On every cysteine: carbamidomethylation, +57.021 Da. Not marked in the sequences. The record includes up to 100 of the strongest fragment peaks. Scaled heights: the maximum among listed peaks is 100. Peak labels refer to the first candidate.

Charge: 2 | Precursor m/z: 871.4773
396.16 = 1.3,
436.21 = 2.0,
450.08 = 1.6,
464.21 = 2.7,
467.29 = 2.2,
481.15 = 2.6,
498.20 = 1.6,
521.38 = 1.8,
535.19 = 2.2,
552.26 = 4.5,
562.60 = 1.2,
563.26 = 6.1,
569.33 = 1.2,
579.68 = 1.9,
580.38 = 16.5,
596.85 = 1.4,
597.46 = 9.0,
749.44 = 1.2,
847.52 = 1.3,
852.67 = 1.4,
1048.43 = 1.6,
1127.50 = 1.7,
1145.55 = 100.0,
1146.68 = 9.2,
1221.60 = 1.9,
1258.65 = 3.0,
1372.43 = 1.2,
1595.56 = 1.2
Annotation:
  749.44 y6+
  1145.55 y10+
  1258.65 y11+
  597.46 b6+
  1221.60 b12+
  467.29 b5-NH3+
  580.38 b6-NH3+
  1146.68 y10+ 13C
Match: VGVNNIPGIEEVNIFK
Match confidence: 90%
Also possible: none in contention
Mods: none; Elemental formula: C79H128N20O24; Matched intensity: 78%; Bonds covered: 4 of 15; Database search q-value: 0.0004; Order not shown by the fragments: V1-N5, P7-E10, E11-V12, N13-K16

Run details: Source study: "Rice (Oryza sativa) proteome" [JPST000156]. Sample organism: Oryza sativa. The proteins had been digested by trypsin. Instrument | LTQ Orbitrap. Fragments were measured at unit resolution, so match them within 0.5 m/z.